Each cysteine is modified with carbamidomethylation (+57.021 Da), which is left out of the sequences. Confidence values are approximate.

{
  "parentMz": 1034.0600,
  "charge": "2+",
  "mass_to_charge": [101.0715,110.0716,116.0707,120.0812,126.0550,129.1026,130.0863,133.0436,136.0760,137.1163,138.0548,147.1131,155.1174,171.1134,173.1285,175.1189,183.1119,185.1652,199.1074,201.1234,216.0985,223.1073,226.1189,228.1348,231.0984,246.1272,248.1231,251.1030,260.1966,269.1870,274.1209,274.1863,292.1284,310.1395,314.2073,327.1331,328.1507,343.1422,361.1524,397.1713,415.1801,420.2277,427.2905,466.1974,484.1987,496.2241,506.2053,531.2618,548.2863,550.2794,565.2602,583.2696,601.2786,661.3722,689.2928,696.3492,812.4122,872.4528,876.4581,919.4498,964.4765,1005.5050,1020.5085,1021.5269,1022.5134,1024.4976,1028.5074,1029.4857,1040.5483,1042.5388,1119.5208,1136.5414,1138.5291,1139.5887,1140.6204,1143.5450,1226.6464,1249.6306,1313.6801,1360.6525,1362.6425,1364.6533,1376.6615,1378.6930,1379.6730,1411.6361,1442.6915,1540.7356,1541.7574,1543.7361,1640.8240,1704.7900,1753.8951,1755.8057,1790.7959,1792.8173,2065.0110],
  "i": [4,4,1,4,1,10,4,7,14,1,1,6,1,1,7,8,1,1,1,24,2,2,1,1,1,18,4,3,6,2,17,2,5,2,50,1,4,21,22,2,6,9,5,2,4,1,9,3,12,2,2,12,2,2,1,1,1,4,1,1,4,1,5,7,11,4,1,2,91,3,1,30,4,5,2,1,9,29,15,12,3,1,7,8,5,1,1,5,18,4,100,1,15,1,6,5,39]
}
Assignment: SILLPTESSVPAGNVQAEVR
Conf.: 90%
Alternative assignments: n/a
Mods: none; Calculated mass: 2066.1008 Da; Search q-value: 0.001; Protein match: Ligand dependent nuclear receptor corepressor (LCOR, A0A8V0ZG35); Position in protein: 861-880; Species: Gallus gallus; Neutral mass: 2066.105 Da
Marked peaks: Q immonium = 101.0715; int. PT-CO = 171.1134; a(2) = 173.1285; y(1) = 175.1189; b(2)-H2O = 183.1119; int. PT = 199.1074; b(2) = 201.1234; int. PAG = 226.1189; int. VQ = 228.1348; int. TE = 231.0984; y(2) = 274.1863; int. PTE-H2O = 310.1395; b(3) = 314.2073; int. PTE = 328.1507; int. PTES = 415.1801; b(4) = 427.2905; int. PTESSV = 601.2786; y(8) = 872.4528; y(10) = 1040.5483; y(12) = 1226.6464; y(13) = 1313.6801; y(16) = 1640.8240; y(17) = 1753.8951

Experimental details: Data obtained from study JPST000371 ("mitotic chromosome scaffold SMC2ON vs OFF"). Sampled organism(s): Gallus gallus. Sample conditions: material: mitotic chromosome scaffold; silac mix: SMC2 on versus SMC2 off. For digestion, trypsin was used. Recorded on LTQ Orbitrap Velos.